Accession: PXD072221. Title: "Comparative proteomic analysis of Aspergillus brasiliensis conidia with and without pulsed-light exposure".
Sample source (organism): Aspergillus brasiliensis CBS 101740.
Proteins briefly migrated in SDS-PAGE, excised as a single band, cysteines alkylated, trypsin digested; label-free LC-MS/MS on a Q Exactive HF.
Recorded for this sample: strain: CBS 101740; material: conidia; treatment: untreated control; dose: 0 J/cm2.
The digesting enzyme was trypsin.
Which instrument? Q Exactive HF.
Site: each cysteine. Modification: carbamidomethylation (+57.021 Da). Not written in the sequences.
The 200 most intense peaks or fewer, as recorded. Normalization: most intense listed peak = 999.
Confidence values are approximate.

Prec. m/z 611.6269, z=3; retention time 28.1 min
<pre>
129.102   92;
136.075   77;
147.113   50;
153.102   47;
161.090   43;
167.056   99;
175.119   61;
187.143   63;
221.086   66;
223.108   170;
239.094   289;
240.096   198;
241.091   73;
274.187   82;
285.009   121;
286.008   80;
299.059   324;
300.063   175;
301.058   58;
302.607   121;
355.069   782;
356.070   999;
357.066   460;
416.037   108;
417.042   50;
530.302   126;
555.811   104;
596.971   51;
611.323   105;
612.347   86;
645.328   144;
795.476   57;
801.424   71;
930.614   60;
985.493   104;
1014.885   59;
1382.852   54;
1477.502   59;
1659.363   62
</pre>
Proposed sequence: STPSATDSTPSGVDAVNAR
Confidence: 90%
Alternative assignments: n/a
Calculated monoisotopic mass: 1831.8548 Da
Intensity explained: 9%
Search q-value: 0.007
Protein match: Uncharacterized protein (ASPBRDRAFT_141046, A0A1L9V0J0)
Residues: 363-381
Taxon: Aspergillus brasiliensis
Residues the ladder does not order: S1-T9, P10-S11, G12-V13, A15-A18
Interpreted peaks:
y6	645.33
y5	530.30
y10	985.49
y8	801.42
y1	175.12
a2	161.09